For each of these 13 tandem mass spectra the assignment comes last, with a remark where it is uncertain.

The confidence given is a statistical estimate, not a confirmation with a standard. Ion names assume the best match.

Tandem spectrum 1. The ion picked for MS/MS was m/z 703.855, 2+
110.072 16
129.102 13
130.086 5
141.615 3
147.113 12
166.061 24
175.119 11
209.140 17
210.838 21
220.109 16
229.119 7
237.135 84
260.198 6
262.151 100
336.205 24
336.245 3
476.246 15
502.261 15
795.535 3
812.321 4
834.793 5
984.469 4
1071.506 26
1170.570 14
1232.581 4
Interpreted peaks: 147.113 [y1+ +K], 260.198 [y2+ +L], 984.469 [y9+], 1071.506 [y10+ +S], 1170.570 [y11+ +V], 237.135 [b2+ +VH], 336.205 [b3+ +V], 129.102 [y1-H2O+], 130.086 [y1-NH3+], 209.140 [a2+], 110.072 [immonium H]
Plausible peptides:
1. VHVSGHGSQEELK	90%

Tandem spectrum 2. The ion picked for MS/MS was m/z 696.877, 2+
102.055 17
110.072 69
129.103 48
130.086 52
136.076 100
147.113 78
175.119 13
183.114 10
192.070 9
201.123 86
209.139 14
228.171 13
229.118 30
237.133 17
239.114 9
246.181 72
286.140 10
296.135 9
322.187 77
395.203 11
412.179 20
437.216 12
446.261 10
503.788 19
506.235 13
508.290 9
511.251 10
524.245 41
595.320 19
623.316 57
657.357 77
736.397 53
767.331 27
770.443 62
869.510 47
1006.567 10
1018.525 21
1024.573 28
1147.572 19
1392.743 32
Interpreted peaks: 147.113 [y1+ +K], 246.181 [y2+ +V], 446.261 [y4+ +AE], 657.357 [y6+ +PN], 770.443 [y7+ +L], 869.510 [y8+ +V], 1006.567 [y9+ +H], 503.788 [y9++], 229.118 [b2+ +DI], 286.140 [b3+ +G], 524.245 [b5+ +TH], 623.316 [b6+ +V], 736.397 [b7+ +L], 1018.525 [b10+ +PNA], 1147.572 [b11+ +E], 129.103 [y1-H2O+], 130.086 [y1-NH3+], 228.171 [y2-H2O+], 506.235 [b5-H2O+], 201.123 [a2+], 595.320 [a6+], 1392.743 [prec+], 209.139 [internal HV-CO], 237.133 [internal HV], 239.114 [internal TH], 296.135 [internal GTH], 395.203 [internal GTHV], 511.251 [internal PNAEV], 102.055 [immonium E], 110.072 [immonium H]
Plausible peptides:
1. DIGTHVLPNAEVK	99%

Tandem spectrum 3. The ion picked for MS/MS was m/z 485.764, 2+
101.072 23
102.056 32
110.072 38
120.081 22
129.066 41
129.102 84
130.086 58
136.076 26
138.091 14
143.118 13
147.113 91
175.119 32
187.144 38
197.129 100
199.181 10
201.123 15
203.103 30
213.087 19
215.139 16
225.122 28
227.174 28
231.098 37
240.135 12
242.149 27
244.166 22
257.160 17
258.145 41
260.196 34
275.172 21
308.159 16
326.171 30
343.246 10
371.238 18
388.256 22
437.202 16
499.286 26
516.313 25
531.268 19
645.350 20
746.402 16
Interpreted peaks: 147.113 [y1+ +K], 275.172 [y2+ +Q], 388.256 [y3+ +L], 516.313 [y4+ +Q], 645.350 [y5+ +E], 746.402 [y6+ +T], 225.122 [b2+ +[-17.0265]-QI], 326.171 [b3+ +T], 129.102 [y1-H2O+], 130.086 [y1-NH3+], 257.160 [y2-H2O+], 258.145 [y2-NH3+], 499.286 [y4-NH3+], 308.159 [b3-H2O+], 437.202 [b4-H2O+], 197.129 [a2+], 187.144 [internal IT-CO], 203.103 [internal TE-CO], 213.087 [internal TE-H2O], 215.139 [internal IT], 231.098 [internal TE], 242.149 [internal QL], 101.072 [immonium Q], 102.056 [immonium E]
Plausible peptides:
1. [-17.0265]-QITEQLQK	99%

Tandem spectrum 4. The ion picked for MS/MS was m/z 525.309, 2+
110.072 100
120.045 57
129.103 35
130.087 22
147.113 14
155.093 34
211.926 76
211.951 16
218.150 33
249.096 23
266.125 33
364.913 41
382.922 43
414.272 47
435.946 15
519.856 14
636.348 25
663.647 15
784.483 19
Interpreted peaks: 147.113 [y1+ +K], 218.150 [y2+ +A], 414.272 [y4+ +PV], 266.125 [b2+ +HQ], 636.348 [b6+], 129.103 [y1-H2O+], 130.087 [y1-NH3+], 249.096 [b2-NH3+], 110.072 [immonium H]
Plausible peptides:
1. HQSVIAPVAK	90%

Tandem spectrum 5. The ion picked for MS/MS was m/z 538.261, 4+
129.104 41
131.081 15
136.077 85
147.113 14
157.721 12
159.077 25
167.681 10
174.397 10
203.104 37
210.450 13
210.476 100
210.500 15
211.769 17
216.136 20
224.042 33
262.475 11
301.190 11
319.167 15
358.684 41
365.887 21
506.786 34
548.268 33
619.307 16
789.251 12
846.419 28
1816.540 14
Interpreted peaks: 147.113 [y1+ +K], 548.268 [y6+], 619.307 [y7+ +A], 358.684 [y8++ +P], 159.077 [b2+ +SA], 129.104 [y1-H2O+], 131.081 [a2+], 136.077 [immonium Y]
Plausible peptides:
1. SASKPEPKEETSYPASAAGDK	90%

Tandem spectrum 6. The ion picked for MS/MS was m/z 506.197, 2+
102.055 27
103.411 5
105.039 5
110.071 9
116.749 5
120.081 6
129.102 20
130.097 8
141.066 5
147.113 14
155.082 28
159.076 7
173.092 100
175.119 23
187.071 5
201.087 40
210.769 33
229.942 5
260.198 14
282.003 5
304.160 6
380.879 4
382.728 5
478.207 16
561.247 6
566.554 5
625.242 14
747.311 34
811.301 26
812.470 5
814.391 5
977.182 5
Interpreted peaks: 175.119 [y1+ +R], 304.160 [y2+ +E], 478.207 [y3+ +C[+71.0371]], 625.242 [y4+ +M[+15.9949]], 811.301 [y6+ +GE], 201.087 [b2+ +AE], 561.247 [y4-CH4SO+], 747.311 [y6-CH4SO+], 173.092 [a2+], 159.076 [internal EG-CO], 187.071 [internal EG], 102.055 [immonium E]
Plausible peptides:
1. AEGEM[+15.9949]C[+71.0371]ER	90%

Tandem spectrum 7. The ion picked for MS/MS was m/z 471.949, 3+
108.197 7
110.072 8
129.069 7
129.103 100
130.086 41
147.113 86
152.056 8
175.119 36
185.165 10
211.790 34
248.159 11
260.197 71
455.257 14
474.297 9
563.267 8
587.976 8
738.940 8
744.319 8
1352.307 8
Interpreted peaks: 147.113 [y1+ +K], 260.197 [y2+ +I], 474.297 [y4+ +VD], 129.103 [b2++ +KK], 130.086 [y1-NH3+]
Plausible peptides:
1. KKKPEDTIVDIK	90%

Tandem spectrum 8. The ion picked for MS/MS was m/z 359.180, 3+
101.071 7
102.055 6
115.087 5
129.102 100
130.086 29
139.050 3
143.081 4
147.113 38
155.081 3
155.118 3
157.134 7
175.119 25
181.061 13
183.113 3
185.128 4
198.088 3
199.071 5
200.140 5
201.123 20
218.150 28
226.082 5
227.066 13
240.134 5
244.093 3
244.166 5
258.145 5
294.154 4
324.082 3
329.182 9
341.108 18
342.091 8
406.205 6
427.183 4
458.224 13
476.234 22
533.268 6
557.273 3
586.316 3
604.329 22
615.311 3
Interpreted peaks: 147.113 [y1+ +K], 218.150 [y2+ +A], 476.234 [y4+ +EE], 604.329 [y5+ +K], 244.093 [b2+ +QD], 129.102 [y1-H2O+], 130.086 [y1-NH3+], 200.140 [y2-H2O+], 201.123 [y2-NH3+], 329.182 [y3-H2O+], 458.224 [y4-H2O+], 586.316 [y5-H2O+], 294.154 [y5-NH3++], 226.082 [b2-H2O+], 227.066 [b2-NH3+], 341.108 [b3-H2O+], 342.091 [b3-NH3+], 101.071 [a1+], 240.134 [internal KE-H2O], 258.145 [internal KE], 102.055 [immonium E]
Plausible peptides:
1. QDDIKEEAK	99%

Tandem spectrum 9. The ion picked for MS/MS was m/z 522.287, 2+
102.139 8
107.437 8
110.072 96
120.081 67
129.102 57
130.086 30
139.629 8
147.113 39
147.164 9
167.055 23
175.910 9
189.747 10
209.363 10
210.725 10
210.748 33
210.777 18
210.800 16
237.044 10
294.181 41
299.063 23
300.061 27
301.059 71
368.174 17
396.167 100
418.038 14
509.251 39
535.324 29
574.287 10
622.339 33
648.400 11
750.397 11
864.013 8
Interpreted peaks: 147.113 [y1+ +K], 294.181 [y2+ +F], 535.324 [y4+ +LQ], 396.167 [b3+ +[-17.0265]-QFH], 509.251 [b4+ +L], 622.339 [b5+ +L], 750.397 [b6+ +Q], 129.102 [y1-H2O+], 130.086 [y1-NH3+], 368.174 [a3+], 110.072 [immonium H], 120.081 [immonium F]
Plausible peptides:
1. [-17.0265]-QFHLLQFK	99%

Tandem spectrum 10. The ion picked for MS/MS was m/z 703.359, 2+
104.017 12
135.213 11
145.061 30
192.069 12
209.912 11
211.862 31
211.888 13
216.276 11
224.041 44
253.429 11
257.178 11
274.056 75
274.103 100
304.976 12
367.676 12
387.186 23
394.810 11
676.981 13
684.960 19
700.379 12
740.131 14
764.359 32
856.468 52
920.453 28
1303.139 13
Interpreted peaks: 764.359 [y8+], 920.453 [y10+ +GV], 145.061 [b2+ +SG], 274.103 [b3+ +E], 387.186 [b4+ +I]
Plausible peptides:
1. SGEIVGVSGLM[+15.9949]GAGR	90%

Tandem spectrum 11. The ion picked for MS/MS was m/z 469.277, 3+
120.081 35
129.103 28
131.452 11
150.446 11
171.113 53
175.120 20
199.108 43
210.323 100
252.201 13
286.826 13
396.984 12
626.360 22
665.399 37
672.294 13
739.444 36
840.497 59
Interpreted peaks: 175.120 [y1+ +R], 129.103 [b2++ +KK], 120.081 [immonium F]
Plausible peptides:
1. KKLANDTLSFIR	60%
2. something unlisted	40%

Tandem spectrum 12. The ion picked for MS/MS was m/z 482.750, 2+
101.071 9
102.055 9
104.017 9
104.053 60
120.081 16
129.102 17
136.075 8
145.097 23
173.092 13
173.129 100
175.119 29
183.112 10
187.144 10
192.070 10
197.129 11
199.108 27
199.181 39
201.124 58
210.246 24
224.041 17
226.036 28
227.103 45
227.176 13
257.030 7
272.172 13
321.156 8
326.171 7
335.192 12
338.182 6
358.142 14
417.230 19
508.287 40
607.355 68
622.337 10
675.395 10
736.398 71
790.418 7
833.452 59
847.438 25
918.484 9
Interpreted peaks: 175.119 [y1+ +R], 338.182 [y2+ +Y], 508.287 [y4+ +GI], 607.355 [y5+ +V], 736.398 [y6+ +E], 833.452 [y7+ +P], 417.230 [y7++], 358.142 [b3+ +MPE], 321.156 [y2-NH3+], 326.171 [internal PEV], 102.055 [immonium E], 104.053 [immonium M], 136.075 [immonium Y]
Plausible peptides:
1. MPEVGIYR	99%

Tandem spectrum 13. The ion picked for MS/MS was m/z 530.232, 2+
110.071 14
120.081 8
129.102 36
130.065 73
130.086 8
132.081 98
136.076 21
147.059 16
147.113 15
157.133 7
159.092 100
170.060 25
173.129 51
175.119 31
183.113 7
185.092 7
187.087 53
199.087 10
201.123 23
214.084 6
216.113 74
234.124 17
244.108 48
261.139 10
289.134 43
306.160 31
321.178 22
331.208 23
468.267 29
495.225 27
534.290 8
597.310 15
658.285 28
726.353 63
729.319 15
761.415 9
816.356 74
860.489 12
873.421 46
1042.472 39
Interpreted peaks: 147.113 [y1+ +K], 321.178 [y3+ +SS], 495.225 [y4+ +C[+71.0371]], 658.285 [y5+ +Y], 729.319 [y6+ +A], 816.356 [y7+ +S], 244.108 [b2+ +GW], 129.102 [y1-H2O+], 130.086 [y1-NH3+], 216.113 [a2+], 136.076 [immonium Y], 159.092 [immonium W]
Plausible peptides:
1. GWSAYC[+71.0371]SSK	90%

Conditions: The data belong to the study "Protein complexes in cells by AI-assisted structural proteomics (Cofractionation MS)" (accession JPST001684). Derived from Bacillus subtilis subsp. subtilis str. 168. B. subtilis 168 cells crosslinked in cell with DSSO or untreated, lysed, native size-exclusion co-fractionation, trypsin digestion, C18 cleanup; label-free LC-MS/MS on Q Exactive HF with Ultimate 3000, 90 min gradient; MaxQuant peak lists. The protein sample was treated with trypsin for digestion.